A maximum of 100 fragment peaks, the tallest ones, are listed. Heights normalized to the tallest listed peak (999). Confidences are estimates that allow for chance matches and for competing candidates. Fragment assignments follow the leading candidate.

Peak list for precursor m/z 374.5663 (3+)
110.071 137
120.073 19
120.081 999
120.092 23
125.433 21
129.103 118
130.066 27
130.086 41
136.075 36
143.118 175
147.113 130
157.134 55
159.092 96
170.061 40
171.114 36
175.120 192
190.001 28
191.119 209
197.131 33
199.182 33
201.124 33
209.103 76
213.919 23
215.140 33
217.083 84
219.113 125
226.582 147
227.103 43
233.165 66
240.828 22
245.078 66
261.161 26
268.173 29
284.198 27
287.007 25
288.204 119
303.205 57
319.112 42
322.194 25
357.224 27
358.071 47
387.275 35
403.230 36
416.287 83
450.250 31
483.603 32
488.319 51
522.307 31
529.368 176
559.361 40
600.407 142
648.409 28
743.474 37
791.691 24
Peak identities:
175.120  y1
143.118  a2
110.071  H immonium
288.204  y2
488.319  y4
559.361  y5
743.474  y7
171.114  b2
387.275  y3
450.250  b5
Proposed sequence: GIAHALATVLR
ID confidence: very high, 99%
Modifications: none
Monoisotopic mass: 1120.6717 Da
Mass error: +4.8 ppm
Share of listed intensity explained: 20%
Backbone bonds with an ion: 8 of 10
Order not shown by the fragments: G1-I2, A3-H4

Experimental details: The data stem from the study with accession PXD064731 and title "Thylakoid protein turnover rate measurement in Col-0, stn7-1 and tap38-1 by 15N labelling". Organism(s): Arabidopsis thaliana. Sample conditions: strain: Col-0; genotype: wild type; treatment: 15N metabolic labelling. Enzyme: trypsin. The mass spectrometer used was Orbitrap Exploris 240, with HCD as the fragmentation method.